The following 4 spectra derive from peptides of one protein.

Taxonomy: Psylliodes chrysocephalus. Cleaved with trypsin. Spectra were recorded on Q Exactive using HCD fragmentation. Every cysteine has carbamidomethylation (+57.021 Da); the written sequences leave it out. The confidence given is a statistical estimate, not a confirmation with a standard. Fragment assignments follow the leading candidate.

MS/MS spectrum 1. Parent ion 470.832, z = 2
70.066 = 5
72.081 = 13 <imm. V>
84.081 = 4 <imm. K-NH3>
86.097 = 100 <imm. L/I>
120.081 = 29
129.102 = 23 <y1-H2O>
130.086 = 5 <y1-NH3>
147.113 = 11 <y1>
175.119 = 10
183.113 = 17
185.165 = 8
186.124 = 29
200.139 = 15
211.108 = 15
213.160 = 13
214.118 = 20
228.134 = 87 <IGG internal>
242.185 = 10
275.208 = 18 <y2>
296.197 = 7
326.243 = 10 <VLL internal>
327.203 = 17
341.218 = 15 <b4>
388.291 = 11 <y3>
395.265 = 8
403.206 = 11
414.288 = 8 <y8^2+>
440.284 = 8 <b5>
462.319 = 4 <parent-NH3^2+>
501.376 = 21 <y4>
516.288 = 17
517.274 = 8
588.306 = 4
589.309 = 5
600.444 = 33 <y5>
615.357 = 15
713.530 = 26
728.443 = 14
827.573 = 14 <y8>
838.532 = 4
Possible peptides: {"LIGGVLLKK": 0.90, "LVNLLKLK": 0.10}
Different peptides fit this precursor.
Likely interfering peptide: NVLVIGGGGR, charge 2, m/z 471.28; its peaks: 175.12 [y1] | 214.12 [b2] | 327.20 [b3] | 403.21 [y5] | 516.29 [y6] | 615.36 [y7] | 728.44 [y8]

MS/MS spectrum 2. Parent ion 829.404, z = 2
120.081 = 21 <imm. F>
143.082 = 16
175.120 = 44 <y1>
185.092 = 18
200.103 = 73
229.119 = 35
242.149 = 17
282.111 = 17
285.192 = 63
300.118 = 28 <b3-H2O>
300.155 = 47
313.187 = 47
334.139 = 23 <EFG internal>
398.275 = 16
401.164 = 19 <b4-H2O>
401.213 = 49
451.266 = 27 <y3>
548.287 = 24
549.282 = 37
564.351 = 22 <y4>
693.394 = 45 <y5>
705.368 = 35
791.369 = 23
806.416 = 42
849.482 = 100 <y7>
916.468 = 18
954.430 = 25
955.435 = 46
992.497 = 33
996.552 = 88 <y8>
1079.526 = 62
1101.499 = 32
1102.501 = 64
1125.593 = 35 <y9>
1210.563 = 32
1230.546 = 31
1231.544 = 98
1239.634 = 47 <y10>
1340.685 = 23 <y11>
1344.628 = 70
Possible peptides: {"DTTTNEFGVEIYLR": 0.99}

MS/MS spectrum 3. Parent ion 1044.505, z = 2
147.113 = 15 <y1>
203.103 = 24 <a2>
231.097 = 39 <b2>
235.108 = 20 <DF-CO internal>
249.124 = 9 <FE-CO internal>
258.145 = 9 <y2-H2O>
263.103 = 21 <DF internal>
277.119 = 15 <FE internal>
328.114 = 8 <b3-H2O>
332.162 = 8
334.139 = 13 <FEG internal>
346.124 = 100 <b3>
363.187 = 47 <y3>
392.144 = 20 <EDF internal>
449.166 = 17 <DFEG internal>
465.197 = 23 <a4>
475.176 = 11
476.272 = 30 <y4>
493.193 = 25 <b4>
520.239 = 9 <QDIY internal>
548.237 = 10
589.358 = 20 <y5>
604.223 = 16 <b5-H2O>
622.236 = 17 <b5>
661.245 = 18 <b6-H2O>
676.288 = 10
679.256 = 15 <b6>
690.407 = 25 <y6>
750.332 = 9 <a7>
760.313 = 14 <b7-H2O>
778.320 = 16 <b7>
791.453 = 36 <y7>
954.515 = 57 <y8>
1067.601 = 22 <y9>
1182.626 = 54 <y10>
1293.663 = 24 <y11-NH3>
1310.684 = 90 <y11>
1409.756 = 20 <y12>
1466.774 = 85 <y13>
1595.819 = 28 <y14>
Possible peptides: {"TEDFEGVQDIYTTLLSEK": 0.99}

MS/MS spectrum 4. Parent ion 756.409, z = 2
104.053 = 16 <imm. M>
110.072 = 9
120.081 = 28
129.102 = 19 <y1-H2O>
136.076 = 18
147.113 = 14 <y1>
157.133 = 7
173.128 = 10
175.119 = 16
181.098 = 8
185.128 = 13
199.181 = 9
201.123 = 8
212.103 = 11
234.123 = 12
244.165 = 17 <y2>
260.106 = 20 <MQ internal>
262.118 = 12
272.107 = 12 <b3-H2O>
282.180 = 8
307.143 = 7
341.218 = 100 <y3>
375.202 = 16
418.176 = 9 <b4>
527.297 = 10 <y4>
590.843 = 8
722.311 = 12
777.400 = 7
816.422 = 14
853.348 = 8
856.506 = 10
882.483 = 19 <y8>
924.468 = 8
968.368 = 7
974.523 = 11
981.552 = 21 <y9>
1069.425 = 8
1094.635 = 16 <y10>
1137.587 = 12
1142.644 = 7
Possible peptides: {"ASMQLVNAGLWPPK": 0.99}

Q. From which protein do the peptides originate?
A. Acid phosphatase (PSYICH_LOCUS10481, A0A9P0D4T7).

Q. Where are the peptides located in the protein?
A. ASMQLVNAGLWPPK (118-131), TEDFEGVQDIYTTLLSEK (201-218), LIGGVLLKK (256-264), DTTTNEFGVEIYLR (319-332).

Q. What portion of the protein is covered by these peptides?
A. 55 of 387 amino acid residues (14%).